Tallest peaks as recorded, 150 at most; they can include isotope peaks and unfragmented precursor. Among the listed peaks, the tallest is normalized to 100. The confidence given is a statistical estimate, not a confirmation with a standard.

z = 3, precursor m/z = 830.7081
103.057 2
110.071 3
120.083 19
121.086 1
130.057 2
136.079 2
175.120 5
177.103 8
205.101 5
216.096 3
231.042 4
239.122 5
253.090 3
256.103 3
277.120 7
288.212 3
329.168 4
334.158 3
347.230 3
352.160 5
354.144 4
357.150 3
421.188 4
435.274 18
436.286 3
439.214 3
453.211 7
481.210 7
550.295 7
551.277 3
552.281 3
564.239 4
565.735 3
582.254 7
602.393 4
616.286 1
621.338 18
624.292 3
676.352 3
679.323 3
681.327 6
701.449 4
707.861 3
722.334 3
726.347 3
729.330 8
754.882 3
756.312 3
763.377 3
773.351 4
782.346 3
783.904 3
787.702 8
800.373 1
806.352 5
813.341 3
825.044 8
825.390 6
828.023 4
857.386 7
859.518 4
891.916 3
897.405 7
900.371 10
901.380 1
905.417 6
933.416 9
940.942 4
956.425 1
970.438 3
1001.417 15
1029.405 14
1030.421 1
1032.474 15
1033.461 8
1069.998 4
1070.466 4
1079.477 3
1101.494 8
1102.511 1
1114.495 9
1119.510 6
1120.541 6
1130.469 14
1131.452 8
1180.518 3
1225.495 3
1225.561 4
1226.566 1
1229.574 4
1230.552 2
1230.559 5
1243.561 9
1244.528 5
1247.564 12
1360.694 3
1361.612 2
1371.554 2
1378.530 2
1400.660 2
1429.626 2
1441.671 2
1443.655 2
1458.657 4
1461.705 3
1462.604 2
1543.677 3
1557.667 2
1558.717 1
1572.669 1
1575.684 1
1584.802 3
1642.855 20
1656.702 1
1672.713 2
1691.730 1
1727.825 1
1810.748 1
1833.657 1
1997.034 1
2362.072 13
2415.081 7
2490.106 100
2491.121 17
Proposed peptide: GFFEVTHDVSQLTC(gsh)ADFLR, probability 0.90
Chemical formula: C108H160N28O36S2
Calculated mass: 2489.0991 Da
Annotated peaks:
110.071 immonium H
120.083 immonium F
121.086 immonium F M+1
175.120 y1
177.103 a2
205.101 b2
334.158 b3-H2O
352.160 b3
354.144 int THD
435.274 y3
453.211 int VTHD
481.210 b4
550.295 y4
565.735 y7(2+)
621.338 y5
624.292 b11(2+)
681.327 b6
800.373 b7-H2O
825.044 parent-NH3(3+)
905.417 y13(2+)
933.416 b8
1029.405 y6
1032.474 b9
1069.998 y16(2+)
1101.494 b10-H2O
1119.510 b10
1130.469 y7
1225.561 y8-H2O
1226.566 y8-H2O M+1
1229.574 b11-H2O
1230.552 b11-NH3
1243.561 y8
1247.564 b11
1458.657 y10
1461.705 b13
1672.713 y12
2415.081 y18-H2O
2490.106 parent
2491.121 parent M+1

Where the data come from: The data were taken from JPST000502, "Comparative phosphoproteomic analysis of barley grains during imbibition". Sample conditions: organism: Hordeum vulgare; strain: Golden Promise; material: embryo; extract: phosphopeptide enrichment (HAMMOC, titania). Proteolysis: trypsin. Instrument = TripleTOF 5600.